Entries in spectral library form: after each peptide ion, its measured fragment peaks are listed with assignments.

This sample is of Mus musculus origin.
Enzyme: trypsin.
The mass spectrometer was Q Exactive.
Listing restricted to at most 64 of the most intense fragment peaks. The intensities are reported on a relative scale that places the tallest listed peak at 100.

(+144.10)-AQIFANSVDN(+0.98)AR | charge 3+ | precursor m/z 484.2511
```
246.156   100 (y2+)
457.289   65 (b3+)
120.081   57 (Imm-F)
344.205   57 (b2+)
175.119   47 (y1+)
393.242   34
110.071   31
361.183   30 (y3+)
258.193   30
476.210   27 (y4+)
547.796   27
371.277   26
604.358   25 (b4+)
653.872   24
369.224   24
145.108   24 (whole tag)
597.330   18
291.215   18
333.688   17
940.500   17
655.368   16
429.294   15 (a3+)
539.283   13
675.395   12 (b5+)
230.198   11
310.114   11
666.370   10
158.092   9 (y1-NH3+)
136.076   9
576.363   9 (a4+)
508.299   8
357.262   8
237.135   8
352.197   7
229.129   7 (y2-NH3+)
195.088   7
768.453   7
479.267   7
159.113   7
575.278   7 (y5+)
404.298   6
456.366   6
897.496   6
344.156   6 (y3-NH3+)
662.311   6 (y6+)
274.151   5
589.303   5
216.146   5 (b1+)
262.151   5
368.229   5
309.192   5
957.528   5 (b8-H2O+)
166.061   5
467.297   5
315.178   5
201.123   5
883.478   5
112.087   5 (Imm-R-NH3)
423.199   5
255.145   4
785.478   4
351.214   4
163.118   4
161.104   4
```
Assignment confidence: 99%